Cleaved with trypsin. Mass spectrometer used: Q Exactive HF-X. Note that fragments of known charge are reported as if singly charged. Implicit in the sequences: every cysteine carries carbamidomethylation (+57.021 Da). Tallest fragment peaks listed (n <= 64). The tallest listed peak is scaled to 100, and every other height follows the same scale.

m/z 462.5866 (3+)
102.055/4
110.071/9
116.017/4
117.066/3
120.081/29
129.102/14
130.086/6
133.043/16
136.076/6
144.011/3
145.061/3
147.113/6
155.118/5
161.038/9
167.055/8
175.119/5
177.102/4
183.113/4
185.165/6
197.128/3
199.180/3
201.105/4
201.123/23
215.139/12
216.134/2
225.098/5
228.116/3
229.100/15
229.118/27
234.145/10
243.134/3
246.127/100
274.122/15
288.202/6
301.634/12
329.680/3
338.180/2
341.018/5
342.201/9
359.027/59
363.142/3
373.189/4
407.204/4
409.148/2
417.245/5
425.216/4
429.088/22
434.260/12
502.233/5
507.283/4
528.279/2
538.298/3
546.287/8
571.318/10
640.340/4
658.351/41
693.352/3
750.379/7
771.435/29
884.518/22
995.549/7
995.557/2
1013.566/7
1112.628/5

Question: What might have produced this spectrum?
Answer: CIVEIISHSLSK 99%

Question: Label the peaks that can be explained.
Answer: 147.113 is y(1), 234.145 is y(2), 434.260 is y(4), 571.318 is y(5), 658.351 is y(6), 329.680 is y(6)(2+), 771.435 is y(7), 884.518 is y(8), 1013.566 is y(9), 507.283 is y(9)(2+), 1112.628 is y(10), 274.122 is b(2), 373.189 is b(3), 502.233 is b(4), 129.102 is y(1)-H2O, 130.086 is y(1)-NH3, 216.134 is y(2)-H2O, 640.340 is y(6)-H2O, 995.549 is y(9)-H2O, 133.043 is a(1), 246.127 is a(2), 183.113 is internal IS-H2O, 201.123 is internal IS, 215.139 is internal EI-CO, 225.098 is internal SH, 229.118 is internal VE, 243.134 is internal EI, 338.180 is internal ISH, 342.201 is internal IVE, 425.216 is internal ISHS, 102.055 is imm. E, 110.071 is imm. H

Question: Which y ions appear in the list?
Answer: y1, y2, y4, y5, y6, y7, y8, y9 and y10.

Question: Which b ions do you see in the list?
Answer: b2, b3 and b4.

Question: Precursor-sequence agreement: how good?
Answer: Compared with the calculated m/z (462.5868), the error amounts to -0.3 ppm.

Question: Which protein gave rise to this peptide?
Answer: Chromogranin-A (Q566G8), residues 66 to 77 (other genes whose proteins hold it: 2).